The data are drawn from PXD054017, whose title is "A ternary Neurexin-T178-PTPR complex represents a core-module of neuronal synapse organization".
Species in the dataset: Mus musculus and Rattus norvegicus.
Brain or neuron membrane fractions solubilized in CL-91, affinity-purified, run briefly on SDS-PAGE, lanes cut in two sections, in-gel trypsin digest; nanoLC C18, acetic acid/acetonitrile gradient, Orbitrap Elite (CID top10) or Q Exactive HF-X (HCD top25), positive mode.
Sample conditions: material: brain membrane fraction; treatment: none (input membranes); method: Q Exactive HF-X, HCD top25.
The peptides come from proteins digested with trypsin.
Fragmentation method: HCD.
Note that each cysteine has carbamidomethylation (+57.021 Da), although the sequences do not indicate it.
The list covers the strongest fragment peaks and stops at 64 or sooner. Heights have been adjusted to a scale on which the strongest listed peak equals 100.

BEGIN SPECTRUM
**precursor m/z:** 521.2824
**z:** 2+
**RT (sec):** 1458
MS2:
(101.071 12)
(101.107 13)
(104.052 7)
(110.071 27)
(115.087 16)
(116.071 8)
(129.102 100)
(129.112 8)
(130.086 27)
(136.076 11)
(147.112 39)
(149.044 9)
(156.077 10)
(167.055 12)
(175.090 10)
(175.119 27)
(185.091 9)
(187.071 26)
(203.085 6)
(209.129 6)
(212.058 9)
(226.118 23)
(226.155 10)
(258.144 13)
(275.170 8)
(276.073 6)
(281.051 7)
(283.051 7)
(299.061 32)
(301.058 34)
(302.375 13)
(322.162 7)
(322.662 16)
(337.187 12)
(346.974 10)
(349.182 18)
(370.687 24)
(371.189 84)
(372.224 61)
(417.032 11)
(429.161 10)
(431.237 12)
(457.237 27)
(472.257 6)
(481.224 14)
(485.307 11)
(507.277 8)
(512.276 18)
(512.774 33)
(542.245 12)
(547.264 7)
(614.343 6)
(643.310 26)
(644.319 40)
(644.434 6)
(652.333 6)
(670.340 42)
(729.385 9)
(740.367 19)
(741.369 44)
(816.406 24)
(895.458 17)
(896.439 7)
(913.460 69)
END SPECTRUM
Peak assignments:
147.112	y1 +K
275.170	y2 +Q
372.224	y3 +P
485.307	y4 +L
614.343	y5 +E
729.385	y6 +D
816.406	y7 +S
913.460	y8 +P
457.237	y8++
226.155	b2 +KP
670.340	b6
895.458	b8 +PQ
129.102	y1-H2O
130.086	y1-NH3
258.144	y2-NH3
896.439	y8-NH3
209.129	b2-NH3
652.333	b6-H2O
101.107	a1
512.276	prec-H2O++
512.774	prec-NH3++
429.161	int(PSDE)
542.245	int(PSDEL)
101.071	immonium Q
Putative peptide: KPSDELPQK (99%)
Formula: C45H76N12O16; Calculated monoisotopic mass: 1040.5502 Da; Intensity explained: 46%; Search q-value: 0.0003; Order not fixed by the main ion series: none